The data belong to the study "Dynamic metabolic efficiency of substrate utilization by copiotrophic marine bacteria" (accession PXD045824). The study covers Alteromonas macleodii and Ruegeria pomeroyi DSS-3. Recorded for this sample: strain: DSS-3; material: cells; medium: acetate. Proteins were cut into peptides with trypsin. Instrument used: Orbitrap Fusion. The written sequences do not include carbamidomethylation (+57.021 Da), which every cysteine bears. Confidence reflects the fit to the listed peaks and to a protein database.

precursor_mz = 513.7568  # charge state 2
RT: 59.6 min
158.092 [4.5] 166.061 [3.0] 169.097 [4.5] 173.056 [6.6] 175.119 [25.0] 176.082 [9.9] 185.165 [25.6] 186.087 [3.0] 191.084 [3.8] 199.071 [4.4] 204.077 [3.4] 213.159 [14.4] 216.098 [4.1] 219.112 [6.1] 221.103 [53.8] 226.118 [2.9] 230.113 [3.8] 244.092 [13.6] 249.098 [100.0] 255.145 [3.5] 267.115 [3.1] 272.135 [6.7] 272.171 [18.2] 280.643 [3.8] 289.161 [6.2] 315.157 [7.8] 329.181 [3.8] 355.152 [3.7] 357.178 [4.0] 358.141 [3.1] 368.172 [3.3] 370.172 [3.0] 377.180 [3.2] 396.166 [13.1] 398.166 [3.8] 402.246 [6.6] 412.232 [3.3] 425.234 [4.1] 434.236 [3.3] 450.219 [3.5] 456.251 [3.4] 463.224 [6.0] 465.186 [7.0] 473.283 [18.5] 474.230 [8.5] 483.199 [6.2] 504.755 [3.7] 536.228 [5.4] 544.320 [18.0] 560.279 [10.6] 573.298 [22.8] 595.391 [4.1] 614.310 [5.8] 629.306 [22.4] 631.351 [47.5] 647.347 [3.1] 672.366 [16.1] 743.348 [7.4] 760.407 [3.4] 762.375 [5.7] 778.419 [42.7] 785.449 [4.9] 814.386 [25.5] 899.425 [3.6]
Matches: {"(-17.03)-QHFSAAINR": 0.99}
PTMs: cyclisation to pyroglutamate on the N-terminus | Explained intensity: 54% | Bond coverage: 7 of 8 | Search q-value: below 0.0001 | Species: Ruegeria pomeroyi | Precursor neutral mass: 1025.499 Da | Order not fixed by the main ion series: Q1-H2
Labelled peaks:
158.092 [4.5](y1-NH3) 166.061 [3.0](none) 169.097 [4.5](none) 173.056 [6.6](none) 175.119 [25.0](y1) 176.082 [9.9](none) 185.165 [25.6](none) 186.087 [3.0](none) 191.084 [3.8](none) 199.071 [4.4](none) 204.077 [3.4](none) 213.159 [14.4](none) 216.098 [4.1](none) 219.112 [6.1](none) 221.103 [53.8](a2) 226.118 [2.9](none) 230.113 [3.8](internal-SAA) 244.092 [13.6](none) 249.098 [100.0](b2) 255.145 [3.5](none) 267.115 [3.1](none) 272.135 [6.7](y2-NH3) 272.171 [18.2](none) 280.643 [3.8](none) 289.161 [6.2](y2) 315.157 [7.8](none) 329.181 [3.8](none) 355.152 [3.7](none) 357.178 [4.0](none) 358.141 [3.1](none) 368.172 [3.3](a3) 370.172 [3.0](none) 377.180 [3.2](internal-FSAA) 396.166 [13.1](b3) 398.166 [3.8](none) 402.246 [6.6](y3) 412.232 [3.3](none) 425.234 [4.1](none) 434.236 [3.3](none) 450.219 [3.5](none) 456.251 [3.4](y4-NH3) 463.224 [6.0](none) 465.186 [7.0](b4-H2O) 473.283 [18.5](y4) 474.230 [8.5](none) 483.199 [6.2](b4) 504.755 [3.7](precursor-H2O++) 536.228 [5.4](b5-H2O) 544.320 [18.0](y5) 560.279 [10.6](none) 573.298 [22.8](none) 595.391 [4.1](none) 614.310 [5.8](none) 629.306 [22.4](none) 631.351 [47.5](y6) 647.347 [3.1](none) 672.366 [16.1](none) 743.348 [7.4](none) 760.407 [3.4](y7-H2O) 762.375 [5.7](none) 778.419 [42.7](y7) 785.449 [4.9](none) 814.386 [25.5](none) 899.425 [3.6](none)